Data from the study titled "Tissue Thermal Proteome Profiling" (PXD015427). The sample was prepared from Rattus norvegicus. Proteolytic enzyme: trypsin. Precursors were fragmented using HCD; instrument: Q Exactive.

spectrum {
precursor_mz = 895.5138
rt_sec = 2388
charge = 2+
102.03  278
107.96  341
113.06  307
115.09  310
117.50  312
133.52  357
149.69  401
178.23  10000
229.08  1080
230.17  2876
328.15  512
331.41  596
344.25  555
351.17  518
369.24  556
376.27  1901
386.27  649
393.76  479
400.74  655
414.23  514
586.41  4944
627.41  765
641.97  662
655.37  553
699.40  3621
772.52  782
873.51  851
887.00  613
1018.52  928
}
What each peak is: [(230.17, "cleaved tag"), (376.27, "y1"), (386.27, "b1"), (586.41, "y3"), (699.40, "b4"), (772.52, "y5"), (887.00, "precursor-NH3++"), (1018.52, "b7")]
Likeliest peptide: [+229.1629]-RTPDGFDSVPLK[+229.1629]
Probability: 90%
Modifications: a TMT 6/10/11-plex tag on the N-terminus and a TMT 6/10/11-plex tag on K12
Formula: C75[13C]8H134N18[15N]2O23
Calculated monoisotopic mass: 1789.0140 Da
Share of listed intensity explained: 44%
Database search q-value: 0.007
Protein match: Endosome/lysosome-associated apoptosis and autophagy regulator 1 (Elapor1, B2RYC5)
Position in protein: 730-741
Species: Rattus norvegicus
Measured neutral mass: 1789.013 Da
Residues whose order the peaks leave open: T2-D4, G5-D7, S8-V9, P10-L11